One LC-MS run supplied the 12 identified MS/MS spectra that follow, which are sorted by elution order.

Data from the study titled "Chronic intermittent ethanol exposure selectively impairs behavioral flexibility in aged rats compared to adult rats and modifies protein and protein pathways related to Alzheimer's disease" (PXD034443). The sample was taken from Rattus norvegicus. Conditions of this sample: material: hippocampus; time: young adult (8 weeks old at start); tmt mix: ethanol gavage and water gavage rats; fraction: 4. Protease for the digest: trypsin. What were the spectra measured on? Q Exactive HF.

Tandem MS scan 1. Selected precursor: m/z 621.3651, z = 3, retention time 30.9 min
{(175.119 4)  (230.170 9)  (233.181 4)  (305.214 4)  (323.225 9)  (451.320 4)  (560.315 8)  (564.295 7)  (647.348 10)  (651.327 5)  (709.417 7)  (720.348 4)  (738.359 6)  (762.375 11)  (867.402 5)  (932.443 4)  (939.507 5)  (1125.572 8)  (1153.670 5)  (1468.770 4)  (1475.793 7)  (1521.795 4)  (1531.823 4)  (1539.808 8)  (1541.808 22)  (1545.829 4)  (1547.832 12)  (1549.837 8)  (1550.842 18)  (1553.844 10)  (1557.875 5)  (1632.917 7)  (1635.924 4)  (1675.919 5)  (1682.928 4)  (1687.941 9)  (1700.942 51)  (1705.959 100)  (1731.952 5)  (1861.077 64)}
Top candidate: (+304.21)-K(+304.21)GETEGSGGK(+304.21)
Match confidence: probable, 90%
Elemental formula: C61[13C]21H139N15[15N]6O26; Precursor error: +0.4 ppm; Intensity explained: 7%; Bonds covered: 4 of 9; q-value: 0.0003; Order not fixed by the main ion series: G2-E3, T4-E5, G6-G9
Identified fragments:
305.214 tag ion
451.320 y1
709.417 y5
939.507 y7
1125.572 y9
1153.670 b5

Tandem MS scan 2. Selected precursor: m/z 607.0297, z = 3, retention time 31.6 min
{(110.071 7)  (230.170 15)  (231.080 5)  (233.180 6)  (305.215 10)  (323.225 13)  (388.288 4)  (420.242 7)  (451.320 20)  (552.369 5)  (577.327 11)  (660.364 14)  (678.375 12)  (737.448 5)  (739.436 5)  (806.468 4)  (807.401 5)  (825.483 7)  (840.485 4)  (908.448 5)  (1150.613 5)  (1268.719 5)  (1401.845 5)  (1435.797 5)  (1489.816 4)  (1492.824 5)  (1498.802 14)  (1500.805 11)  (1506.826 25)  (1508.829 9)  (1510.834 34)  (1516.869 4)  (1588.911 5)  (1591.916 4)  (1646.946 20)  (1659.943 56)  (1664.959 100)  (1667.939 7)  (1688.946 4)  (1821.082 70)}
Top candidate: (+304.21)-DK(+304.21)QTGETK(+304.21)
Match confidence: probable, 90%
Elemental formula: C60[13C]21H138N14[15N]6O25; Precursor error: +0.2 ppm; Intensity explained: 7%; Bonds covered: 3 of 7; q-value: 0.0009; Order not fixed by the main ion series: K2-E6
Identified fragments:
305.215 tag ion
420.242 b1
451.320 y1
552.369 y2

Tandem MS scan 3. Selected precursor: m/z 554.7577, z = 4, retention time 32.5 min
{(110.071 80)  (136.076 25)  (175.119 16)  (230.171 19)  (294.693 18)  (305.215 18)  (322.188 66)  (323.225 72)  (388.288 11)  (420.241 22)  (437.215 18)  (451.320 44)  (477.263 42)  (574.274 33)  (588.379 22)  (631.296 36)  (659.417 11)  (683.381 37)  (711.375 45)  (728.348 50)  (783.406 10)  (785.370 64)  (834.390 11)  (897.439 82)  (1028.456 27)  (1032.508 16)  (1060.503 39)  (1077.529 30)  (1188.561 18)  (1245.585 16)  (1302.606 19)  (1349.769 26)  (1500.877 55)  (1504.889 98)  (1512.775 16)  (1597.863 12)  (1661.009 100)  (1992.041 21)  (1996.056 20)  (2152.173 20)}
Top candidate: (+304.21)-DGPHADYQGGEGPGHDFR
Match confidence: confident, 99%
Elemental formula: C89[13C]7H135N27[15N]2O32; Precursor error: +0.6 ppm; Intensity explained: 56%; Bonds covered: 15 of 17; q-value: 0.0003; Order not fixed by the main ion series: P3-H4, A5-D6
Identified fragments:
110.071 immonium H
136.076 immonium Y
175.119 y1
305.215 tag ion
322.188 y2
420.241 b1
437.215 y3
477.263 b2
574.274 y4
631.296 y5
683.381 a4
711.375 b4
728.348 y6
785.370 y7
897.439 b6
1028.456 y10
1032.508 a7
1060.503 b7
1188.561 b8
1245.585 b9
1302.606 b10

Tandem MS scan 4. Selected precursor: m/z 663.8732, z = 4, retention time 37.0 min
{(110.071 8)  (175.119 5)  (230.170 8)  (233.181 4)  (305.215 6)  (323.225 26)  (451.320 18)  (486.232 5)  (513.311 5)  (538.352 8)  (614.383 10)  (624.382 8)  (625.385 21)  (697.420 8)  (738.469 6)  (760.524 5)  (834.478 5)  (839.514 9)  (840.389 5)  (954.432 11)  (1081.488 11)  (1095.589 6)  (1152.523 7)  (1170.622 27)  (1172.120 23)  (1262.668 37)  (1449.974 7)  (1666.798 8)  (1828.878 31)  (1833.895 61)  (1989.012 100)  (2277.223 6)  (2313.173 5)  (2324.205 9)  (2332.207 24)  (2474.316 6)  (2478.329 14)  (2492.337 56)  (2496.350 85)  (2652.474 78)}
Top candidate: (+304.21)-AHQC(+57.02)GDDDK(+304.21)TRPLVK(+304.21)
Match confidence: probable, 90%
Elemental formula: C95[13C]21H193N27[15N]6O34S; Precursor error: +0.1 ppm; Intensity explained: 17%; Bonds covered: 5 of 14; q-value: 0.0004; Order not fixed by the main ion series: Q3-D8, K9-R11, P12-V14
Identified fragments:
110.071 immonium H
305.215 tag ion
451.320 y1
513.311 b2
760.524 y4
1449.974 y7
2277.223 y14
2652.474 precursor

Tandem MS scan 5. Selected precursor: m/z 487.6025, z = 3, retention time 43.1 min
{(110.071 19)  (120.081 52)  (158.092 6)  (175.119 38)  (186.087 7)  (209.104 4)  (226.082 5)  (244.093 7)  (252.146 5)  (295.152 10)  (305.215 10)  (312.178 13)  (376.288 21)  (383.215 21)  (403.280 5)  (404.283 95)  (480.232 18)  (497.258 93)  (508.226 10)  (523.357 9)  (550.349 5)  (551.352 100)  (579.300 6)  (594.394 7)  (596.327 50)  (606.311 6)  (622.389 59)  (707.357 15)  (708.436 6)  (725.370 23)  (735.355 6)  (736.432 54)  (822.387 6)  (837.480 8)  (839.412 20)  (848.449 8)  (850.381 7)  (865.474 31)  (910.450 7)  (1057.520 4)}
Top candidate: (+304.21)-VFANEVNAHR
Match confidence: confident, 99%
Elemental formula: C58[13C]7H102N18[15N]2O18; Precursor error: +0.0 ppm; Intensity explained: 95%; Bonds covered: 9 of 9; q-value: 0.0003; Order not fixed by the main ion series: none
Identified fragments:
110.071 immonium H
120.081 immonium F
158.092 y1-NH3
175.119 y1
186.087 AN internal
209.104 AH internal
226.082 NE-H2O internal
244.093 NE internal
295.152 y2-NH3
305.215 tag ion
312.178 y2
376.288 a1
383.215 y3
404.283 b1
480.232 y4-NH3
497.258 y4
523.357 a2
551.352 b2
579.300 y5-NH3
594.394 a3
596.327 y5
622.389 b3
707.357 y6-H2O
708.436 a4
725.370 y6
736.432 b4
822.387 y7-NH3
837.480 a5
839.412 y7
848.449 b5-NH3
865.474 b5
910.450 y8
1057.520 y9

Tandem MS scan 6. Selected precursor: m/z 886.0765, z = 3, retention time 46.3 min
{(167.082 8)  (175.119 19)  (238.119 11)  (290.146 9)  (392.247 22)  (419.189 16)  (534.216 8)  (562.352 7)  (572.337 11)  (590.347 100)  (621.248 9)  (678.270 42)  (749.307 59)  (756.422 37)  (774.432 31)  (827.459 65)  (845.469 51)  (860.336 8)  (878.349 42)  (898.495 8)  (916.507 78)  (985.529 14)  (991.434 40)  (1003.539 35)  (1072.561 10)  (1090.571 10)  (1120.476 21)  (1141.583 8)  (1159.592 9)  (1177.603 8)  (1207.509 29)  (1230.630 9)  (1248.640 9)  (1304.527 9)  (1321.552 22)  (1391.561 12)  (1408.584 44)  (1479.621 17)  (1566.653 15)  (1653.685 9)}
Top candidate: (+304.21)-SPTPSAASSSASNSELEAGSDEDR
Match confidence: confident, 99%
Elemental formula: C99[13C]7H171N29[15N]2O48; Precursor error: +0.3 ppm; Intensity explained: 97%; Bonds covered: 21 of 23; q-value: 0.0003; Order not fixed by the main ion series: P2-T3, P4-S5
Identified fragments:
175.119 y1
290.146 y2
392.247 b1
419.189 y3
534.216 y4
562.352 a3
572.337 b3-H2O
590.347 b3
621.248 y5
678.270 y6
749.307 y7
756.422 b5-H2O
774.432 b5
827.459 b6-H2O
845.469 b6
860.336 y8-H2O
878.349 y8
898.495 b7-H2O
916.507 b7
985.529 b8-H2O
991.434 y9
1003.539 b8
1072.561 b9-H2O
1090.571 b9
1120.476 y10
1159.592 b10-H2O
1177.603 b10
1207.509 y11
1230.630 b11-H2O
1248.640 b11
1304.527 y12-NH3
1321.552 y12
1391.561 y13-NH3
1408.584 y13
1479.621 y14
1566.653 y15
1653.685 y16

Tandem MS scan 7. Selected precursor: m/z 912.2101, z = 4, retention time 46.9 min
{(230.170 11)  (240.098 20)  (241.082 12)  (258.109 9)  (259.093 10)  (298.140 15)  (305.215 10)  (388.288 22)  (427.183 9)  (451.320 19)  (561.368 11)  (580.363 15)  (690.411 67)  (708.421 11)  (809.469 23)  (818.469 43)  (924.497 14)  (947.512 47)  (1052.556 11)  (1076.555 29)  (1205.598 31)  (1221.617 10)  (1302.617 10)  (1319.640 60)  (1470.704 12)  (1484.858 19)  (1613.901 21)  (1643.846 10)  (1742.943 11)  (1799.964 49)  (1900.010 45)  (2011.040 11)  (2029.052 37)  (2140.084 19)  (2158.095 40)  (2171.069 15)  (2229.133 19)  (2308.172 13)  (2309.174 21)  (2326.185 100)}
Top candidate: (+42.01)-SQK(+304.21)QEEENPAEETGEEK(+304.21)QDTQEK(+304.21)
Match confidence: confident, 99%
Elemental formula: C133[13C]21H248N34[15N]6O60; Precursor error: +0.1 ppm; Intensity explained: 63%; Bonds covered: 17 of 22; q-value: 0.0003; Order not fixed by the main ion series: S1-Q2, P9-T13
Identified fragments:
240.098 b2-H2O
241.082 b2-NH3
258.109 b2
259.093 EE internal
298.140 PAE internal
305.215 tag ion
427.183 PAEE internal
451.320 y1
561.368 QK(+304.21) internal
580.363 y2
690.411 b3
708.421 y3
809.469 y4
818.469 b4
924.497 y5
947.512 b5
1052.556 y6
1076.555 b6
1205.598 b7
1302.617 b8-NH3
1319.640 b8
1470.704 b10-NH3
1484.858 y7
1613.901 y8
1742.943 y9
1799.964 y10
2309.174 y15-H2O

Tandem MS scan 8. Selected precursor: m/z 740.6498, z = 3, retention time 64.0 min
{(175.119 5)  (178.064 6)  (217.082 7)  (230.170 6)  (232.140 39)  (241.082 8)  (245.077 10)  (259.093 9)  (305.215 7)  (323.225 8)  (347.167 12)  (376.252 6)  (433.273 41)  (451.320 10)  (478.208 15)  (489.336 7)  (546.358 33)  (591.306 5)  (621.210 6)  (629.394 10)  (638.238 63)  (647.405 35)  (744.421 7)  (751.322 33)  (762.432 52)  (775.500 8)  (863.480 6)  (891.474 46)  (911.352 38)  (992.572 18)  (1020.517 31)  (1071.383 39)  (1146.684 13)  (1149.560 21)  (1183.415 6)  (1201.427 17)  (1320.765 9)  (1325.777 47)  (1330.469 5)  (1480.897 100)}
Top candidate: (+304.21)-QLTDEEEC(+57.02)C(+57.02)IC(+57.02)MDGR
Match confidence: confident, 99%
Elemental formula: C80[13C]7H143N23[15N]2O34S4; Precursor error: -0.5 ppm; Intensity explained: 68%; Bonds covered: 14 of 14; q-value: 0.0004; Order not fixed by the main ion series: none
Identified fragments:
175.119 y1
217.082 TD internal
232.140 y2
241.082 EE-H2O internal
245.077 DE internal
259.093 EE internal
305.215 tag ion
347.167 y3
433.273 b1
478.208 y4
546.358 b2
621.210 y5-NH3
629.394 b3-H2O
638.238 y5
647.405 b3
744.421 b4-H2O
751.322 y6
762.432 b4
863.480 a5
891.474 b5
911.352 y7
1020.517 b6
1071.383 y8
1149.560 b7

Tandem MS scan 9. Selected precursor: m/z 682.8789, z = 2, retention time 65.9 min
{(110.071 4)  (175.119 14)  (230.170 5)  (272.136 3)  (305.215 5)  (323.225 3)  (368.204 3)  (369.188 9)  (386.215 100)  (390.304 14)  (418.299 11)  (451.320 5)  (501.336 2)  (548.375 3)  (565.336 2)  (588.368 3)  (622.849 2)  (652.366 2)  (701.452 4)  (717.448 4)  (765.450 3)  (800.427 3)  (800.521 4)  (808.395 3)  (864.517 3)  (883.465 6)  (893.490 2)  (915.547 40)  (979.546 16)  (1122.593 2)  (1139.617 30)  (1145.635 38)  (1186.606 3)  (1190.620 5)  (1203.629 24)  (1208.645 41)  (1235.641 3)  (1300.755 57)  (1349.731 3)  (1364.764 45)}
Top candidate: (+304.21)-IM(+15.99)SIVDPNR
Match confidence: confident, 99%
Elemental formula: C52[13C]7H102N14[15N]2O18S; Precursor error: -1.6 ppm; Intensity explained: 47%; Bonds covered: 7 of 8; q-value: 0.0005; Order not fixed by the main ion series: P7-N8
Identified fragments:
175.119 y1
272.136 y2-NH3
305.215 tag ion
368.204 y3-H2O
369.188 y3-NH3
386.215 y3
390.304 a1
418.299 b1
501.336 b2-CH4SO
565.336 b2
588.368 b3-CH4SO
652.366 b3
701.452 b4-CH4SO
765.450 b4
800.427 y7
800.521 b5-CH4SO
864.517 b5
883.465 y8-CH4SO
915.547 b6-CH4SO
979.546 b6

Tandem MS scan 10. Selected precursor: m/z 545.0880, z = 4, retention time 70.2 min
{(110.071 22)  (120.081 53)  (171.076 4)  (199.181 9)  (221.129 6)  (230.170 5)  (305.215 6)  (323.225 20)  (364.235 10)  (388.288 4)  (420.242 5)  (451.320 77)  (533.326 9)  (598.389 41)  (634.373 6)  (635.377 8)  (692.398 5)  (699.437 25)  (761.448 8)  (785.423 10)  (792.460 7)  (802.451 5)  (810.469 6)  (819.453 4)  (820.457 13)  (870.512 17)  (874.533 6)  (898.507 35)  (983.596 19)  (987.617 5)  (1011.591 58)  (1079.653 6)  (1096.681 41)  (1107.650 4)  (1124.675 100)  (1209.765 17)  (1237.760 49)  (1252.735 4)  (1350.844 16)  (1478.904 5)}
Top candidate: (+304.21)-LIHQTNLILQTFK(+304.21)
Match confidence: confident, 99%
Elemental formula: C89[13C]14H171N21[15N]4O25; Precursor error: -0.0 ppm; Intensity explained: 72%; Bonds covered: 7 of 12; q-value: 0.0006; Order not fixed by the main ion series: L1-N6
Identified fragments:
110.071 immonium H
120.081 immonium F
305.215 tag ion
451.320 y1
598.389 y2
699.437 y3
810.469 y4-NH3
983.596 a6
1011.591 b6
1096.681 a7
1107.650 b7-NH3
1124.675 b7
1209.765 a8
1237.760 b8
1350.844 b9
1478.904 b10

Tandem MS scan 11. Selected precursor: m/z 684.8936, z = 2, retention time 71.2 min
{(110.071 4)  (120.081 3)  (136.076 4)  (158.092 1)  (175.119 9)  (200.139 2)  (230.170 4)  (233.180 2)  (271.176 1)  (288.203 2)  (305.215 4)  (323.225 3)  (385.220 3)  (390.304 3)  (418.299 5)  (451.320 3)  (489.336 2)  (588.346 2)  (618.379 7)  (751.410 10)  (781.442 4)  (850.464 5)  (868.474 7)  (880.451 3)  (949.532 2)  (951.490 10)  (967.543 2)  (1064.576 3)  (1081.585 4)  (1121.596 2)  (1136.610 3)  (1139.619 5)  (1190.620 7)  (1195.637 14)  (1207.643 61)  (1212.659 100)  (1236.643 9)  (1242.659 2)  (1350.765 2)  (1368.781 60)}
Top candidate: (+304.21)-LAEYSVNIR
Match confidence: confident, 99%
Elemental formula: C55[13C]7H102N14[15N]2O18; Precursor error: -0.5 ppm; Intensity explained: 40%; Bonds covered: 8 of 8; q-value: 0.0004; Order not fixed by the main ion series: none
Identified fragments:
136.076 immonium Y
158.092 y1-NH3
175.119 y1
271.176 y2-NH3
288.203 y2
305.215 tag ion
385.220 y3-NH3
390.304 a1
418.299 b1
489.336 b2
588.346 y5
618.379 b3
751.410 y6
781.442 b4
850.464 b5-H2O
868.474 b5
880.451 y7
949.532 b6-H2O
951.490 y8
967.543 b6
1081.585 b7
1368.781 precursor

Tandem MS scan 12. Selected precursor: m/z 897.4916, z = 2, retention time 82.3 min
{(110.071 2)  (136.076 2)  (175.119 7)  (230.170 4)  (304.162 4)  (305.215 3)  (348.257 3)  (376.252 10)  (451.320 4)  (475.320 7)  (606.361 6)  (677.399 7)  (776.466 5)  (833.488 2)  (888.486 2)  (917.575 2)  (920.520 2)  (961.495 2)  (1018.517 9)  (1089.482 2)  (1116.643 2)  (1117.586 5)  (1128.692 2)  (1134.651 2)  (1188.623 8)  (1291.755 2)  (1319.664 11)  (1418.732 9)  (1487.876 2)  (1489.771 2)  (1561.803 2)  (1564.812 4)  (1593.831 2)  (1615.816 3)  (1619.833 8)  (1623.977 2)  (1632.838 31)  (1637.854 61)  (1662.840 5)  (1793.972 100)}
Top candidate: (+304.21)-AVMAVGSLTINEER
Match confidence: confident, 99%
Elemental formula: C70[13C]7H133N19[15N]2O25S; Precursor error: +0.5 ppm; Intensity explained: 59%; Bonds covered: 10 of 13; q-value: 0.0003; Order not fixed by the main ion series: L8-T9, I10-E12
Identified fragments:
175.119 y1
304.162 y2
305.215 tag ion
348.257 a1
376.252 b1
475.320 b2
606.361 b3
677.399 b4
776.466 b5
833.488 b6
888.486 precursor-H2O^2+
920.520 b7
961.495 y8
1018.517 y9
1116.643 b9-H2O
1117.586 y10
1134.651 b9
1188.623 y11
1319.664 y12
1418.732 y13
1793.972 precursor